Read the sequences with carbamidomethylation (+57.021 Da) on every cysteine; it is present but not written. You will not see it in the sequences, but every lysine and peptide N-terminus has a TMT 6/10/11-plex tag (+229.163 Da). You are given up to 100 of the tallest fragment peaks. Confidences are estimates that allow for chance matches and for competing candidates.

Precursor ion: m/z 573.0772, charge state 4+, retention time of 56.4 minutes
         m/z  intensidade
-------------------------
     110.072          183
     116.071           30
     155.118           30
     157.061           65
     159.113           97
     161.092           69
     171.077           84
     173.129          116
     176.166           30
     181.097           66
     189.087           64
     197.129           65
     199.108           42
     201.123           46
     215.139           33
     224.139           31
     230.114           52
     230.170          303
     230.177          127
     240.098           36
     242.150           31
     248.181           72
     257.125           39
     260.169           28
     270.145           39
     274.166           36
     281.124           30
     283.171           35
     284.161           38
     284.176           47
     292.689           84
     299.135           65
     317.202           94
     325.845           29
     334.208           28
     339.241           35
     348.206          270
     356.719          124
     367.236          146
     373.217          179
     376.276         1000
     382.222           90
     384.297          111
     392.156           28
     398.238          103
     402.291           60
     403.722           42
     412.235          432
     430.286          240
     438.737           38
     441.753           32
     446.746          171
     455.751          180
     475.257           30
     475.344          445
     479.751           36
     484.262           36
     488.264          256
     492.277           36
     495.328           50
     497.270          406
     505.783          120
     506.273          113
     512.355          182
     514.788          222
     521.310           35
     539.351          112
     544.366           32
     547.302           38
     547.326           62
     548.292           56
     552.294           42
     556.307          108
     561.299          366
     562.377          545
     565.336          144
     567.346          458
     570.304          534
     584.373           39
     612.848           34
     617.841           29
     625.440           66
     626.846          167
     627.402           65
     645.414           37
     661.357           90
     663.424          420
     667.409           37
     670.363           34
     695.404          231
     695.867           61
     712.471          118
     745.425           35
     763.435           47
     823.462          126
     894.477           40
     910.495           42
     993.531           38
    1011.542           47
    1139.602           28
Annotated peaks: immonium H = 110.072; int(ST-CO) = 161.092; int(ST-H2O) = 171.077; int(LS-CO) = 173.129; int(ST) = 189.087; int(LT-H2O) = 197.129; int(LS) = 201.123; int(LT) = 215.139; int(TQ) = 230.114; whole tag = 230.170; int(QL) = 242.150; int(QQ) = 257.125; b3 2+ = 284.176; b1 = 317.202; b4 2+ = 348.206; y1 = 376.276; a2 = 402.291; b5-NH3 2+ = 403.722; b5 2+ = 412.235; b2 = 430.286; b6-H2O 2+ = 446.746; b6 2+ = 455.751; y2 = 475.344; b7-H2O 2+ = 497.270; b7 2+ = 506.273; a3 = 539.351; y3-H2O = 544.366; b8-H2O 2+ = 561.299; y3 = 562.377; b3 = 567.346; b8 2+ = 570.304; b9-H2O 2+ = 617.841; b9 2+ = 626.846; y4-H2O = 645.414; b10-H2O 2+ = 661.357; y4 = 663.424; a4 = 667.409; b10 2+ = 670.363; b4 = 695.404; b5 = 823.462; b6 = 910.495; b7-H2O = 993.531; b7 = 1011.542; b8 = 1139.602
Suggested sequence: SLHQQSTQLSSSLTSVK, probability 0.99
PTMs: only the fixed ones; Chemical formula: C92[13C]8H171N25[15N]2O33; Matched intensity: 67%; Backbone bonds with an ion: 14 of 16; Source protein: Prominin-1 (PROM1, O43490); Location: 279-295; Species: Homo sapiens; Observed mass: 2288.280 Da; Residues whose order the peaks leave open: S11-L13

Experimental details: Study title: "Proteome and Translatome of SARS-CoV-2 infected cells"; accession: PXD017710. This one is from Homo sapiens. Experimental condition: run type: fraction series; material: cells; fraction: 8. Protease for the digest: trypsin. Acquisition details: instrument Q Exactive HF, fragmentation HCD.